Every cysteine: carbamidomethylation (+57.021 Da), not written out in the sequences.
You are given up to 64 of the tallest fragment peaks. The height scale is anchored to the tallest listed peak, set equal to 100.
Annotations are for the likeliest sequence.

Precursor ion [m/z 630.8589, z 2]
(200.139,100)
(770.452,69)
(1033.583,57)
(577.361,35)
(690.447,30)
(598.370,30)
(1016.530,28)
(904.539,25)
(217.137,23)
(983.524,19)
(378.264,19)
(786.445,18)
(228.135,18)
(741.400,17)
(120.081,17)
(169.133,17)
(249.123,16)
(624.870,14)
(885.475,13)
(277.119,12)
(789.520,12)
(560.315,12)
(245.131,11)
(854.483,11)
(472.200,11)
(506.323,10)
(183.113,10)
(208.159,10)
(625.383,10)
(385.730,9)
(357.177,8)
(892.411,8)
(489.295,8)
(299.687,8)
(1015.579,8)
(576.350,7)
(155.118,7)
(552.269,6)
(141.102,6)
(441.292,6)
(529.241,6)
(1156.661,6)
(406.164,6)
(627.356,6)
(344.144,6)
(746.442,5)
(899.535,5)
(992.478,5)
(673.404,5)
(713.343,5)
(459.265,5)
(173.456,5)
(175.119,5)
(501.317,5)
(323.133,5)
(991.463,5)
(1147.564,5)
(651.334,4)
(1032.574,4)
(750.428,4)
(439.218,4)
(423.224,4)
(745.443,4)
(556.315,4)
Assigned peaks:
  200.139 a2
  208.159 y2
  228.135 b2
  344.144 EDV internal
  357.177 b3
  378.264 y4
  472.200 b4
  489.295 y5-NH3
  506.323 y5
  577.361 y6
  690.447 y7
  789.520 y8
  904.539 y9
  1015.579 y10-H2O
  1033.583 y10
Sequence: NIEDVIAQGIGK(+4.03) (prob. 0.99)
Modifications: a SILAC label on K12; Chemical formula: C54H89[2H]4N15O19; Theoretical neutral mass: 1259.7023 Da; Matched intensity: 41%; Protein match: Large ribosomal subunit protein P2 (RPLP2, P05387); Neutral mass: 1259.703 Da; Stretches of unproven order: N1-I2, G9-I10, G11-K12

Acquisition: Organism(s): Homo sapiens. The study captures proteins bound to CGG repeat RNA inside cells to find regulators of repeat-associated non-AUG (RAN) translation in FXTAS. HEK293T cells were SILAC-labelled, with light cells expressing a PP7-tagged AUG-nLuc control RNA, medium cells a CGG100 repeat RNA and heavy cells a GGGGCC70 repeat RNA. Tagged RNAs were pulled down via FLAG-tagged PP7 coat protein under basal conditions or after thapsigargin-induced stress, in two independent experiments. The sample: strain: HEK293T; material: cells; extract: FLAG pull-down of PP7-tagged RNA. Digestion enzyme: trypsin. Data were collected with HCD fragmentation on Orbitrap Fusion.